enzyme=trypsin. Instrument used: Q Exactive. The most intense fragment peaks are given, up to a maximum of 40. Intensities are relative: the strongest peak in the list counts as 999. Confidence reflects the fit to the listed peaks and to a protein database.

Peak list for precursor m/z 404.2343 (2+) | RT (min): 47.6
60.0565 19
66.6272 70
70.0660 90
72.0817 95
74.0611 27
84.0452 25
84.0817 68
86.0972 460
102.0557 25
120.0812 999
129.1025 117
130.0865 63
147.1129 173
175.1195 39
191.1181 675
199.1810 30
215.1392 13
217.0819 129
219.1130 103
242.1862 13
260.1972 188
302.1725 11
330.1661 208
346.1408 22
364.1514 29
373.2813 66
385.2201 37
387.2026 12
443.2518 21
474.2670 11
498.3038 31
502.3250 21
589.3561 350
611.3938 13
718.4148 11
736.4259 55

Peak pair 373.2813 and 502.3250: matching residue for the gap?
A difference of 129.0437 is observed; it matches glutamate (E), residue mass 129.0426.

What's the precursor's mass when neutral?
806.454 Da, the result of (m/z minus 1.00728) times 2.

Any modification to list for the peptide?
Nope.

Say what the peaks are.
147.1129: y1 +K | 260.1972: y2 +L | 373.2813: y3 +I | 502.3250: y4 +E | 589.3561: y5 +S | 736.4259: y6 +F | 219.1130: b2 +AF | 129.1025: y1-H2O | 130.0865: y1-NH3 | 242.1862: y2-H2O | 718.4148: y6-H2O | 191.1181: a2 | 217.0819: int(SE) | 330.1661: int(SEI) | 346.1408: int(FSE-H2O) | 364.1514: int(FSE) | 443.2518: int(SEIL) | 84.0452: Imm-E-H2O | 84.0817: Imm-K-NH3 | 86.0972: Imm-L/I | 102.0557: Imm-E | 120.0812: Imm-F

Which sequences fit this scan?
AFSEILK (confident)

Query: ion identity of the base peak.
The ion observed at m/z 120.0812 is Imm-F. It represents the immonium ion of phenylalanine.

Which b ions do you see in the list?
b2.

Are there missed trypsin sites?
None present.

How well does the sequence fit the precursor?
The theoretical value, m/z 404.2342, yields a relative error of +0.3 ppm.